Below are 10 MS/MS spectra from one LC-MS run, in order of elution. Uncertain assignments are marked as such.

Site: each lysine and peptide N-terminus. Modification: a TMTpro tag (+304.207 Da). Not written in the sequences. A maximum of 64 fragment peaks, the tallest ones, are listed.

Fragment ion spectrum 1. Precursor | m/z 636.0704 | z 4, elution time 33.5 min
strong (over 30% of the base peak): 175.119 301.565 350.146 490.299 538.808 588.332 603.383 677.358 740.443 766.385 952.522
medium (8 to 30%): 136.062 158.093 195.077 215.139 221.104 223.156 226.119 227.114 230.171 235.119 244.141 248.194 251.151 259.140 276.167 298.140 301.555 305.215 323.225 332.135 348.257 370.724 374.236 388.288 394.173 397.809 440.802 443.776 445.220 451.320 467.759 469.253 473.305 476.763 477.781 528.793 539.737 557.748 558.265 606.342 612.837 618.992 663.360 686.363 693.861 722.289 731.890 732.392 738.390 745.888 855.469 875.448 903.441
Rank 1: S[Phospho]VDSRPQPAEHPDHLTITR via the M+1 peak
How sure: high
Not ruled out: SVDS[Phospho]RPQPAEHPDHLTITR via the M+1 peak (very low)
Calculated monoisotopic mass: 2539.2505 Da
Bonds covered: 9 of 18
Protein: Centrosomal protein of 170 kDa (Cep170, Q6A065)
Observed mass: 2540.252 Da (M+1 peak)
Peaks accounted for for the leading candidate: 740.443: y6; 490.299: y4; 603.383: y5; 588.332: b3-H3PO4; 952.522: y8; 175.119: y1; 677.358: b10-H3PO4(2+); 350.146: int(HPD); 370.724: y6(2+); 476.763: y8(2+); 226.119: int(PQ); 745.888: b11-H3PO4(2+); 305.215: cleaved tag; 223.156: int(HL-CO); 251.151: int(HL); 259.140: y2-NH3; 693.861: y12(2+); 158.093: y1-NH3; 276.167: y2; 469.253: int(SRPQ); 235.119: int(HP); 618.992: y16(3+); 467.759: y8-H2O(2+); 855.469: y7; 612.837: b9-H3PO4(2+); 298.140: int(PAE); 244.141: int(SR); 473.305: b2-H3PO4; 528.793: b7-H3PO4(2+); 215.139: int(LT)

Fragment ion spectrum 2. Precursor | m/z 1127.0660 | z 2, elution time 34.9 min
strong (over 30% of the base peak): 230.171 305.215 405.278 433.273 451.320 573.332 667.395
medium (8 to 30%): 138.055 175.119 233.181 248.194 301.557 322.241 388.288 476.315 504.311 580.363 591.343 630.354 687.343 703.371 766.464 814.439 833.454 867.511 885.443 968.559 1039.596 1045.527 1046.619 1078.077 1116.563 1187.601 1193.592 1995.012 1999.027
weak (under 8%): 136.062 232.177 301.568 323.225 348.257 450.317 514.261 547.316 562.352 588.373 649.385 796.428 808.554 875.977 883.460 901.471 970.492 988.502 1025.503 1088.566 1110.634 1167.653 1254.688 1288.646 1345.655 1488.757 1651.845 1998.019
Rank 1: QAS[Phospho]GPSSSGAATTVSEK
How sure: low
Not ruled out: QASGPS[Phospho]SSGAATTVSEK (very low); QASGPSS[Phospho]SGAATTVSEK (very low)
Observed mass: 2252.117 Da
Peaks accounted for for the leading candidate: 433.273: b1; 451.320: y1; 667.395: y3; 573.332: b3-H3PO4; 305.215: cleaved tag; 405.278: a1; 504.311: b2; 630.354: b4-H3PO4; 968.559: y6; 580.363: y2; 766.464: y4; 867.511: y5; 1187.601: b11-H3PO4; 1039.596: y7; 814.439: b6-H3PO4; 1045.527: b9-H3PO4; 1078.077: precursor-H3PO4(2+); 1116.563: b10-H3PO4; 476.315: a2; 1167.653: y9; 901.471: b7-H3PO4; 562.352: y2-H2O; 1254.688: y10; 1651.845: y15-H3PO4; 988.502: b8-H3PO4; 1288.646: b12-H3PO4; 649.385: y3-H2O; 1110.634: y8; 1488.757: b14-H3PO4

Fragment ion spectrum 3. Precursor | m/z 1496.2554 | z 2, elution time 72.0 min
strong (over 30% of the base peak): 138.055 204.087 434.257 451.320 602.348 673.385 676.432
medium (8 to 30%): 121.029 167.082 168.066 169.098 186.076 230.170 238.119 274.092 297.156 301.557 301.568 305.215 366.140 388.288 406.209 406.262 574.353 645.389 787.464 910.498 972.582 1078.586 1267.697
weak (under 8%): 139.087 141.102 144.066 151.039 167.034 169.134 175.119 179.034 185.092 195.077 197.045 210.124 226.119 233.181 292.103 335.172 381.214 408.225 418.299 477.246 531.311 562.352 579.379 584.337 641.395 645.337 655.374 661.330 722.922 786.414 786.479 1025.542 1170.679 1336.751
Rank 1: EPAAPAS[Phospho]PAPSPVPS[Phospho]PTPAQPQK via the M+1 peak
How sure: moderate
Not ruled out: EPAAPAS[Phospho]PAPSPVPSPT[Phospho]PAQPQK via the M+1 peak (very low); EPAAPAS[Phospho]PAPS[Phospho]PVPSPTPAQPQK via the M+1 peak (very low)
Protein: MAP7 domain-containing protein 1 (Map7d1, A2AJI0)
Observed mass: 2990.496 Da (M+1 peak)
Peaks accounted for for the leading candidate: 676.432: y3; 434.257: b1; 451.320: y1; 673.385: b4; 602.348: b3; 972.582: y6; 305.215: cleaved tag; 406.262: a1; 167.082: int(PS-H2O); 574.353: a3; 910.498: b7-H3PO4; 297.156: int(PAQ); 787.464: y4-NH3; 645.389: a4; 169.098: int(PA); 1078.586: b9-H3PO4; 1170.679: y8; 1336.751: y10-H3PO4; 531.311: b2; 655.374: b4-H2O; 141.102: int(PA-CO); 579.379: y2; 226.119: int(QP); 562.352: y2-NH3; 381.214: int(PSPV); 408.225: int(PAAPA); 584.337: b3-H2O; 185.092: int(PS); 786.479: y4-H2O

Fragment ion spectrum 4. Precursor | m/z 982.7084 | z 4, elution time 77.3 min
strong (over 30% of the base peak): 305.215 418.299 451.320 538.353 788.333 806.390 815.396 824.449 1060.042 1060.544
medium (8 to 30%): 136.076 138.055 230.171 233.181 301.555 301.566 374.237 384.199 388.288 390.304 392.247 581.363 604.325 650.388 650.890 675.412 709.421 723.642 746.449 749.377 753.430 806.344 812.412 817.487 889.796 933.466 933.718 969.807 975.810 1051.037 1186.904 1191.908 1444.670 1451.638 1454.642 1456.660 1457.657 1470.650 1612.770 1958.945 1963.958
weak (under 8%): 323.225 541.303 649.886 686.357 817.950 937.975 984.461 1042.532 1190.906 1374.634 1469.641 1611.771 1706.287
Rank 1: LYQDTRGS[Phospho]YGS[Phospho]DPEEEEYRQQLAAHSK via the M+2 peak
How sure: low
Not ruled out: LYQDTRGS[Phospho]Y[Phospho]GSDPEEEEYRQQLAAHSK via the M+2 peak (low)
Protein: Tight junction protein 2 (Tjp2, Q9Z0U1)
Observed mass: 3926.804 Da (M+2 peak)
Peaks accounted for for the leading candidate: 824.449: b4; 1060.544: y15(2+) iso1; 451.320: y1; 538.353: y2; 418.299: b1; 1060.042: y15(2+); 305.215: cleaved tag; 675.412: y3; 746.449: y4; 753.430: y10(2+); 390.304: a1; 1051.037: y15-H2O(2+); 817.487: y5; 581.363: b2; 604.325: b8-H3PO4(2+); 709.421: b3; 136.076: imm. Y; 817.950: y11(2+); 541.303: b6(2+)

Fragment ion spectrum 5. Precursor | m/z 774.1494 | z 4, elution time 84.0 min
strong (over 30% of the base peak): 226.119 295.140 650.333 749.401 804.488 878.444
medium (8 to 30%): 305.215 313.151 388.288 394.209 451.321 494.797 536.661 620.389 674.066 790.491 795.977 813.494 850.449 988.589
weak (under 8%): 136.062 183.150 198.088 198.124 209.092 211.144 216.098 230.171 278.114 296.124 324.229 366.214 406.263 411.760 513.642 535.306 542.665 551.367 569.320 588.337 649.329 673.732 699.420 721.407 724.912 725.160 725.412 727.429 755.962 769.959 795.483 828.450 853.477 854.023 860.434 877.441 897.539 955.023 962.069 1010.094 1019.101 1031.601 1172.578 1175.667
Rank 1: TEDVEPQSVPLLARS[Phospho]PS[Phospho]TNRK via the M+1 peak
How sure: low
Not ruled out: TEDVEPQS[Phospho]VPLLARSPS[Phospho]TNRK via the M+1 peak (very low); TEDVEPQSVPLLARS[Phospho]PST[Phospho]NRK via the M+1 peak (very low)
Protein: Receptor-type tyrosine-protein phosphatase alpha (Ptpra, P18052)
Observed mass: 3092.568 Da (M+1 peak)
Peaks accounted for for the leading candidate: 878.444: b5; 650.333: b3; 295.140: int(PQS-H2O); 749.401: b4; 226.119: int(PQ); 494.797: y6-H3PO4(2+); 313.151: int(PQS); 305.215: cleaved tag; 850.449: a5; 988.589: y6-H3PO4; 451.321: y1; 406.263: b1; 535.306: b2; 198.088: int(QS-H2O); 853.477: y12-H3PO4(2+); 198.124: int(PQ-CO); 183.150: int(PL-CO); 211.144: int(PL); 721.407: a4; 551.367: int(PLLAR); 324.229: int(PLL); 955.023: b15-H3PO4(2+); 860.434: b5-H2O; 216.098: int(QS); 411.760: y4(2+)

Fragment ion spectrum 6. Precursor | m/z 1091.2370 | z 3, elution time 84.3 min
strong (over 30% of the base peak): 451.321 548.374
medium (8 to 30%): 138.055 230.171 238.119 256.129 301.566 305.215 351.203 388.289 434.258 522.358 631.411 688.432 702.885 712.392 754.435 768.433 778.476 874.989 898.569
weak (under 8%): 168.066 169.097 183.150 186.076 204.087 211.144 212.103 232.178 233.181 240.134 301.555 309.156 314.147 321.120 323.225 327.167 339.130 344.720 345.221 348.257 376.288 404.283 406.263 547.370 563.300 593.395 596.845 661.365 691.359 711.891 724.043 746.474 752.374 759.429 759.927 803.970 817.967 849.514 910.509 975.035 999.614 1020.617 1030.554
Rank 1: EEQKS[Phospho]ETLVNAQQTPLGT[Phospho]PK via the M+1 peak
How sure: high
Calculated monoisotopic mass: 3269.6767 Da
Bonds covered: 5 of 19
Protein: Paralemmin-1 (Palm, Q9Z0P4)
Observed mass: 3270.689 Da (M+1 peak)
Peaks accounted for: 548.374: y2; 451.321: y1; 688.432: y4-H3PO4; 305.215: cleaved tag; 898.569: y6-H3PO4; 874.989: b10-H3PO4(2+); 768.433: b8-H3PO4(2+); 712.392: b7-H3PO4(2+) iso1; 434.258: b1; 631.411: y3-H3PO4; 711.891: b7-H3PO4(2+); 817.967: b9-H3PO4(2+); 661.365: b6-H3PO4(2+); 183.150: int(PL-CO); 999.614: y7-H3PO4; 563.300: b2; 691.359: b3; 309.156: int(QTP-H2O); 910.509: b11-H3PO4(2+); 327.167: int(QTP); 345.221: y4-H3PO4(2+) iso1; 344.720: y4-H3PO4(2+); 314.147: int(NAQ); 406.263: a1; 211.144: int(PL); 596.845: b5-H3PO4(2+)

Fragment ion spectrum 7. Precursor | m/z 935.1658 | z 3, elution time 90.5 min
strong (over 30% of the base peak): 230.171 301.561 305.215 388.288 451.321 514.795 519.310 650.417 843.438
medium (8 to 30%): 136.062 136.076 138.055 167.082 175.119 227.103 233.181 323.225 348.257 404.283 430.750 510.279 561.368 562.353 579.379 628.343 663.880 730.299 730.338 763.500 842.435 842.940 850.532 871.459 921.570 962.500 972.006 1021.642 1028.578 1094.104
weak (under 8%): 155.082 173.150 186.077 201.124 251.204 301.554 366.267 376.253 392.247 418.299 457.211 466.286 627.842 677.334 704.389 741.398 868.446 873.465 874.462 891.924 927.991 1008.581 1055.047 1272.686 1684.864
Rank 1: VDNARVS[Phospho]PEVGSADVASIAQK via the M+2 peak
How sure: very high
Calculated monoisotopic mass: 2800.4617 Da
Bonds covered: 10 of 20
Protein: WASH complex subunit 2 (Washc2, Q6PGL7)
Observed mass: 2802.476 Da (M+2 peak)
Peaks accounted for: 451.321: y1; 305.215: cleaved tag; 514.795: b7-H3PO4(2+); 650.417: y3; 843.438: b14-H3PO4(2+) iso2; 519.310: b2; 842.940: b14-H3PO4(2+) iso1; 430.750: b5(2+); 579.379: y2; 562.353: y2-NH3; 404.283: b1; 962.500: y16-H2O(2+); 1028.578: b7-H3PO4; 628.343: b9-H3PO4(2+) iso1; 850.532: y5; 842.435: b14-H3PO4(2+); 561.368: y2-H2O; 763.500: y4; 921.570: y6; 704.389: b4; 627.842: b9-H3PO4(2+)

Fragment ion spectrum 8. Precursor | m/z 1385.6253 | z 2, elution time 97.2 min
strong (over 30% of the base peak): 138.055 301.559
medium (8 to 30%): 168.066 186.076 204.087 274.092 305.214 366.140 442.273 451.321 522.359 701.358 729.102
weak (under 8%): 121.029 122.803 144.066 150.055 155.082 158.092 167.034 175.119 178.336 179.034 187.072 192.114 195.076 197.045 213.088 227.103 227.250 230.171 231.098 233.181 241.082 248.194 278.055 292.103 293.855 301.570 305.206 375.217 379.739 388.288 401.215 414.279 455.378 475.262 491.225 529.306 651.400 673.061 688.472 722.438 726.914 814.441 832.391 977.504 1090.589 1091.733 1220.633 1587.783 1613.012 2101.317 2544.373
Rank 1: HSS[Phospho]ATESADS[Phospho]IEIYIPEAQTR via the M+1 peak
How sure: very low
Not ruled out: HSSATES[Phospho]ADS[Phospho]IEIYIPEAQTR via the M+1 peak (very low); HSSAT[Phospho]ESADS[Phospho]IEIYIPEAQTR via the M+1 peak (very low); HSS[Phospho]ATES[Phospho]ADSIEIYIPEAQTR via the M+1 peak (very low)
Observed mass: 2769.236 Da (M+1 peak)
Peaks accounted for for the leading candidate: 701.358: y6; 305.214: cleaved tag; 442.273: b1; 475.262: y4; 175.119: y1; 977.504: y8; 414.279: a1; 158.092: y1-NH3; 529.306: b2; 1090.589: y9; 814.441: y7

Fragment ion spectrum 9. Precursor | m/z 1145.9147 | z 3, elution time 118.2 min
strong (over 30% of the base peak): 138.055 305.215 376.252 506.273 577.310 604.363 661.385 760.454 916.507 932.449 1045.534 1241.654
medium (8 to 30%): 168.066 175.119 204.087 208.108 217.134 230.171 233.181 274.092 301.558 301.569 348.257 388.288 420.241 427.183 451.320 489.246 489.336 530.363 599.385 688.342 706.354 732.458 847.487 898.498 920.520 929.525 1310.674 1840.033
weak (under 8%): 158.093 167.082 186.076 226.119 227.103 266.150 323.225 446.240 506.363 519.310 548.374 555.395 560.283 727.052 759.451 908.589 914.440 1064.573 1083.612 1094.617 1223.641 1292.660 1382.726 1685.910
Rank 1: ALN[Deamidated]GVS[Phospho]S[Phospho]PVSSNPKSPVLPEEAPFSR
How sure: high
Calculated monoisotopic mass: 3434.7021 Da
Error: +5.9 ppm
Bonds covered: 13 of 25
Protein: Protein phosphatase 1 regulatory subunit 12C (Ppp1r12c, Q3UMT1)
Observed mass: 3434.722 Da
Peaks accounted for: 932.449: y8; 604.363: b3; 1241.654: y11; 760.454: b5; 577.310: y5; 376.252: b1; 661.385: b4; 506.273: y4; 1045.534: y9; 305.215: cleaved tag; 706.354: y6; 732.458: a5; 530.363: int(PK); 489.336: b2; 1310.674: y12-H2O; 920.520: y14-H2O(2+); 348.257: a1; 175.119: y1; 489.246: y4-NH3; 929.525: y14(2+); 1840.033: y14-H2O; 427.183: int(PEEA); 688.342: y6-H2O; 914.440: y8-H2O; 227.103: int(PE); 1223.641: y11-H2O; 158.093: y1-NH3; 1064.573: y17-H2O(2+); 560.283: y5-NH3; 1292.660: b19-NH3(2+)

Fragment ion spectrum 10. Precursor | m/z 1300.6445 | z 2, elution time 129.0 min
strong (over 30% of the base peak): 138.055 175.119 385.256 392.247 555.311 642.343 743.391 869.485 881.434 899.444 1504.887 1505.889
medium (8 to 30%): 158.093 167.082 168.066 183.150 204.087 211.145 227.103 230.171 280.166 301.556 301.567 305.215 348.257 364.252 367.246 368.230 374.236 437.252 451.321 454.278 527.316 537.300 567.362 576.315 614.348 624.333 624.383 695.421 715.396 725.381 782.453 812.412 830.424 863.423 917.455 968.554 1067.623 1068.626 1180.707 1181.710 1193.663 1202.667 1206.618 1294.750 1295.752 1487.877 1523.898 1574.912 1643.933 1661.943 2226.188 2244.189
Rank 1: SYSTSS[Phospho]PINIVVSSAGLS[Phospho]PIR via the M+1 peak
How sure: high
Calculated monoisotopic mass: 2598.2668 Da
Bonds covered: 7 of 20
Protein: Catenin delta-2 (Ctnnd2, O35927)
Observed mass: 2599.274 Da (M+1 peak)
Peaks accounted for: 385.256: y3; 392.247: b1; 1505.889: y15-H3PO4 iso1; 899.444: b6-H3PO4; 175.119: y1; 642.343: b3; 555.311: b2; 743.391: b4; 869.485: y9-H3PO4; 1504.887: y15-H3PO4; 968.554: y10-H3PO4; 1068.626: y11-H3PO4 iso1; 1067.623: y11-H3PO4; 305.215: cleaved tag; 527.316: a2; 624.383: y6-H3PO4; 1295.752: y13-H3PO4 iso1; 725.381: b4-H2O; 454.278: y4-H3PO4; 183.150: int(PI-CO); 364.252: a1; 782.453: y8-H3PO4; 537.300: b2-H2O; 695.421: y7-H3PO4; 1294.750: y13-H3PO4; 624.333: b3-H2O; 368.230: y3-NH3; 1181.710: y12-H3PO4 iso1; 211.145: int(PI); 158.093: y1-NH3; 614.348: a3; 812.412: b5-H2O; 830.424: b5; 715.396: a4; 1180.707: y12-H3PO4; 567.362: y5-H3PO4; 367.246: y3-H2O

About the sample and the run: The sample material stems from Mus musculus. The sample: material: brain. Enzyme used for proteolysis: trypsin. Setup: Q Exactive HF, HCD.